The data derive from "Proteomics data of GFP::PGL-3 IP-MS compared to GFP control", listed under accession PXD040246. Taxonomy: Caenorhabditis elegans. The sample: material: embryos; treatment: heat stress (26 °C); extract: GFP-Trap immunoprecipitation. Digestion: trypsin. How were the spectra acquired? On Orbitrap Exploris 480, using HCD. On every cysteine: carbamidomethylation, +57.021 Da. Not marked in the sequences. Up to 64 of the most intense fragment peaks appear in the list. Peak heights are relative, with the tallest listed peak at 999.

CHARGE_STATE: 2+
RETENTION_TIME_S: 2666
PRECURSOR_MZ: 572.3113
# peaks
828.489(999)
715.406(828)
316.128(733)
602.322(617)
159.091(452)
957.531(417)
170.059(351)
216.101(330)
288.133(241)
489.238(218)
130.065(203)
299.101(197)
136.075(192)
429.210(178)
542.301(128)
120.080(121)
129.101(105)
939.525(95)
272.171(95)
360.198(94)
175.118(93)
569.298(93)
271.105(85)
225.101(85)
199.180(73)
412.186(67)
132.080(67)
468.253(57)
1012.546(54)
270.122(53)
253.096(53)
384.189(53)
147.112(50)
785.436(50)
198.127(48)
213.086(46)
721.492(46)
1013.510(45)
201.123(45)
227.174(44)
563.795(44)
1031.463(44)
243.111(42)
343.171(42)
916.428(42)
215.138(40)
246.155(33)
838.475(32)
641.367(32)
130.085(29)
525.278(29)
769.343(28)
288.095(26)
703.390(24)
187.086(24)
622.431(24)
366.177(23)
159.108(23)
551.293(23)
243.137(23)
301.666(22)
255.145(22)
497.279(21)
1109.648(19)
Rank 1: WEIIIENAR (0.99)
Mods: none; Formula: C52H82N14O15; Precursor error: -0.3 ppm; Matched intensity: 61%; Cleavages seen: 8 of 8; Organism: Caenorhabditis elegans
Annotation:
159.091	immonium W
175.118	y1
199.180	internal-II-28
227.174	internal-II
246.155	y2
288.133	a2
301.666	y5^2
316.128	b2
343.171	y3-17
360.198	y3
429.210	b3
489.238	y4
563.795	prec-17^2
602.322	y5
715.406	y6
828.489	y7
939.525	y8-18
957.531	y8